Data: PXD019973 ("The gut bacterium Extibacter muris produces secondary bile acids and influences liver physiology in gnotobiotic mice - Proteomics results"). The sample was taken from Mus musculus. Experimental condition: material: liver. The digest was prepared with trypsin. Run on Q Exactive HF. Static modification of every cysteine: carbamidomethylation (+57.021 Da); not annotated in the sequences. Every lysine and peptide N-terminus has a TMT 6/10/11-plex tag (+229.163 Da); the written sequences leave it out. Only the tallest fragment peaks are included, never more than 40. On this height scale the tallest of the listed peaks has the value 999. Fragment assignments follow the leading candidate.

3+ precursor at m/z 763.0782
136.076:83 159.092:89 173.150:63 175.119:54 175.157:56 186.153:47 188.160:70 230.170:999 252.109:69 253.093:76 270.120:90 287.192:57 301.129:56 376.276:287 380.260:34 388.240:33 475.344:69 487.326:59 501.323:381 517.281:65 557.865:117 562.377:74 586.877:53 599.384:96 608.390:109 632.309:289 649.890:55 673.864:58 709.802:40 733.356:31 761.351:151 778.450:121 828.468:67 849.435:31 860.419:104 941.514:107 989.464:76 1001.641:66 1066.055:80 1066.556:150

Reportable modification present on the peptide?
No, none.

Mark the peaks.
230.17 = tag ion, 632.31 = b4, 376.28 = y1, 761.35 = b5, 778.45 = y5, 941.51 = y6, 860.42 = b6, 136.08 = imm. Y, 989.46 = b7, 562.38 = y3, 475.34 = y2, 828.47 = y10++, 517.28 = b3, 673.86 = b8++, 287.19 = b1, 649.89 = y7++, 388.24 = b2, 733.36 = a5

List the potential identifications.
GTEDEVEKYSESVK
Estimated confidence: 0.99
Other possibilities: -